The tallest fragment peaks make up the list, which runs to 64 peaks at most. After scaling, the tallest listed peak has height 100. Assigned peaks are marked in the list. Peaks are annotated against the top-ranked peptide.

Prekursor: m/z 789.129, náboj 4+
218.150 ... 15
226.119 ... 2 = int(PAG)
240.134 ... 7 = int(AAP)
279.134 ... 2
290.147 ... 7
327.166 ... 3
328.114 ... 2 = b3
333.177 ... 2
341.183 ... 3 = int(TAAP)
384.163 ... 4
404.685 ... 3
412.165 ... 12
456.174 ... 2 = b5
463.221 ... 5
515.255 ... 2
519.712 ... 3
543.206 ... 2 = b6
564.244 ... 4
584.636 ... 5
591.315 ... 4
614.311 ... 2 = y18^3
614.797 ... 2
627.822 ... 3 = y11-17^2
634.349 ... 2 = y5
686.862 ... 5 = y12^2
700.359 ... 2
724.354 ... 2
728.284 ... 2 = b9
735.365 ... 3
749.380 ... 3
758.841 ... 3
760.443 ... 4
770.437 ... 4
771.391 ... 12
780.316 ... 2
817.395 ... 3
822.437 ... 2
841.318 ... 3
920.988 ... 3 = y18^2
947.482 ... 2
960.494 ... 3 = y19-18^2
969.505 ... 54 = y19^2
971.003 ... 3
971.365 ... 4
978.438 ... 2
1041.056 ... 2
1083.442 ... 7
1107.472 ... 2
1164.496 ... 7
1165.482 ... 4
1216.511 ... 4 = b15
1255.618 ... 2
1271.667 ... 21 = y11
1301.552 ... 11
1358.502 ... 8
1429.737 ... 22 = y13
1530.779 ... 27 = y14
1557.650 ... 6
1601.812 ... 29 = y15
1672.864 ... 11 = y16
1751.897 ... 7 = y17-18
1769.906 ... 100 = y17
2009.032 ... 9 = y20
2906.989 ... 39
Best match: DDPAGSGGAASSTAAPAPAATGTPPSAERPPHQR - fairly high, 90%
Mods: none
Matched intensity: 60%
Cleavages seen: 15 of 33
Species: Streptomyces rimosus
Residues whose order the peaks leave open: D1-P3, A4-G5, G7-A9, A10-A14, P24-R29, P30-R34

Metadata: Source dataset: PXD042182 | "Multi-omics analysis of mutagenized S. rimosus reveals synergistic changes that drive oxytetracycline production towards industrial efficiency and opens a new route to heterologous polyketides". organism=Streptomyces rimosus subsp. rimosus. Cleaved with trypsin. MS/MS acquired on Q Exactive HF. Charge deconvolution was applied to those fragments whose charge was readable.